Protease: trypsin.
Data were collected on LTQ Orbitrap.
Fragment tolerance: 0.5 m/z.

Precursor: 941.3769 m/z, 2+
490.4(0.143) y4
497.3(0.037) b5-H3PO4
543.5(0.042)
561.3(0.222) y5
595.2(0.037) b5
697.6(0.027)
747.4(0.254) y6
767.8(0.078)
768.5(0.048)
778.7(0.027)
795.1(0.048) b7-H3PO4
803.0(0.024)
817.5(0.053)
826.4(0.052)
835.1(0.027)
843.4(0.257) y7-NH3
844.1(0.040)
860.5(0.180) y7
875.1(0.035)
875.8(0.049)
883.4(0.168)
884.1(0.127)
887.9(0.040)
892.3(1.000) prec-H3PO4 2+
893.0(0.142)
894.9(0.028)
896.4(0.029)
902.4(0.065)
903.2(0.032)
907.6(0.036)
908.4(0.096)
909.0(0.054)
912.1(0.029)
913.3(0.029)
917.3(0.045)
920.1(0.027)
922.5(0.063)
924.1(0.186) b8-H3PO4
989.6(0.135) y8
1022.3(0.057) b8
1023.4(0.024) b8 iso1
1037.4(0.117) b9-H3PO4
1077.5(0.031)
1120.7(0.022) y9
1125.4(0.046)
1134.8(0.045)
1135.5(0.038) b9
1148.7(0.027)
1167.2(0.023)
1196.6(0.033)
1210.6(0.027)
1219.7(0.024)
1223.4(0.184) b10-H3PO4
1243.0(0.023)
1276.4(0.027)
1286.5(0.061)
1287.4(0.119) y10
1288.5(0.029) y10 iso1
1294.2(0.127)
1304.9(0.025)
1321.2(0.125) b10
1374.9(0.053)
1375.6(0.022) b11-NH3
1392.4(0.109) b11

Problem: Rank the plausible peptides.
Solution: INS(+79.97)AES(+79.97)MELWASQQK
ID confidence: high

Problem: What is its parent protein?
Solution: Sucrose-phosphate synthase 1 (SPS1, Q94BT0), residues 150 to 164.

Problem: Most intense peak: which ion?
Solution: The peak at m/z 892.3 is prec-H3PO4 2+: the whole peptide after loss of phosphoric acid.

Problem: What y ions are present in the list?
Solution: y4, y5, y6, y7, y8, y9 and y10.